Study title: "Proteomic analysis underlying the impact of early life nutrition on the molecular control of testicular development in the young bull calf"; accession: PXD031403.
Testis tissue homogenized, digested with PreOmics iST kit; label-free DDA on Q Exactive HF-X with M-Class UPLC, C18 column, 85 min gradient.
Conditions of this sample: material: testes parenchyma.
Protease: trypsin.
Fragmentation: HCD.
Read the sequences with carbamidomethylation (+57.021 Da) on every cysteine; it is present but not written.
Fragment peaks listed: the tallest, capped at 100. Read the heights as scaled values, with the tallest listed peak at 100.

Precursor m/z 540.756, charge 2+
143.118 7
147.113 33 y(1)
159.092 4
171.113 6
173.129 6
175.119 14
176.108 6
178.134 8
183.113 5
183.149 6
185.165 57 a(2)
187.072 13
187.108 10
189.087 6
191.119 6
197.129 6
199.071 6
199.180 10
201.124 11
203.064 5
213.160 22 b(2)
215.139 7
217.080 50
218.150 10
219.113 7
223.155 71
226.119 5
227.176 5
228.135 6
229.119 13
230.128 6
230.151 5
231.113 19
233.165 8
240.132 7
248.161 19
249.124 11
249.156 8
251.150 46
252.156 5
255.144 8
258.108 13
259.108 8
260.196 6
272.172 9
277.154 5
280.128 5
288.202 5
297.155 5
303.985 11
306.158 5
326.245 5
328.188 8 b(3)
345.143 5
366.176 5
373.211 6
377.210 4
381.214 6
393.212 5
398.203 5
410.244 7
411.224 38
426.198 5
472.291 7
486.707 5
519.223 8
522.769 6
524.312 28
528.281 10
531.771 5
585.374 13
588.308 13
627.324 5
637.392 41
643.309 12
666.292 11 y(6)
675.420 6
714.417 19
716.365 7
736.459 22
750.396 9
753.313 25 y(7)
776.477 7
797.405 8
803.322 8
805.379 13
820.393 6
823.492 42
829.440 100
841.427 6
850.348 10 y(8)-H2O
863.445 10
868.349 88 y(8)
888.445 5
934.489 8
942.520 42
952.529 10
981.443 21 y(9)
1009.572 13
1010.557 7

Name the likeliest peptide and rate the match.
VLDSDTESSK (confident, 98%)
Likely also present: HIDELSLPR, charge 2, m/z 540.30; its peaks: y(1) at 175.119, b(2) at 251.150, y(2) at 272.172, b(3) at 366.176, y(4) at 472.291, y(5) at 585.374, y(6) at 714.417, y(7) at 829.440, y(8) at 942.520